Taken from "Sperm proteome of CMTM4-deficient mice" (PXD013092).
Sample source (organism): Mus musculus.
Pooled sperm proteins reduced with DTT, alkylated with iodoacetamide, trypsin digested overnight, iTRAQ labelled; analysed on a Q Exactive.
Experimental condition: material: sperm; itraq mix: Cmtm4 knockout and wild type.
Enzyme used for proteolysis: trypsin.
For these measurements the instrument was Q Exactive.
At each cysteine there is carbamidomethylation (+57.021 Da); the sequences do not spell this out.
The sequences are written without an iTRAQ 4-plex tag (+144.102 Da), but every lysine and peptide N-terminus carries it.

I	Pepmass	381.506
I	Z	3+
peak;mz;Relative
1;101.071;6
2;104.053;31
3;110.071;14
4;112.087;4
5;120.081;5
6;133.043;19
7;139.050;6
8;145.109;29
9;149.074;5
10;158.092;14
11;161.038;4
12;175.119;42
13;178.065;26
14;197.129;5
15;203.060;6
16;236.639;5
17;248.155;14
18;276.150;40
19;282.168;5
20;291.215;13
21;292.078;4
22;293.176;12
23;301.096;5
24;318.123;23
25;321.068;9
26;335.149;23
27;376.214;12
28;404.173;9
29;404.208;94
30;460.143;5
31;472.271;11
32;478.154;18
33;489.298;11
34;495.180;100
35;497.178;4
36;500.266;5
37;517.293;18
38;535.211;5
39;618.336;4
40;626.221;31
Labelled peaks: y1 +R 175.119, y2 +C 335.149, y3 +C 495.180, y4 +M 626.221, b1 +M 276.150, b2 +Q 404.208, b3 +I 517.293, y1-NH3 158.092, y2-NH3 318.123, y3-NH3 478.154, b3-NH3 500.266, a1 248.155, a2 376.214, a3 489.298, internal MC 292.078, internal CC 321.068, Q immonium 101.071, M immonium 104.053, R-NH3 immonium 112.087, C(cam) immonium 133.043, whole tag 145.109
Leading candidate: MQIMCCR - confident
Modifications: only the fixed ones; Elemental formula: C41[13C]3H79N14[15N]O12S4; Monoisotopic mass: 1141.4986 Da; Matched intensity: 79%; Cleavages seen: 6 of 6; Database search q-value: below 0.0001; Stretches of unproven order: none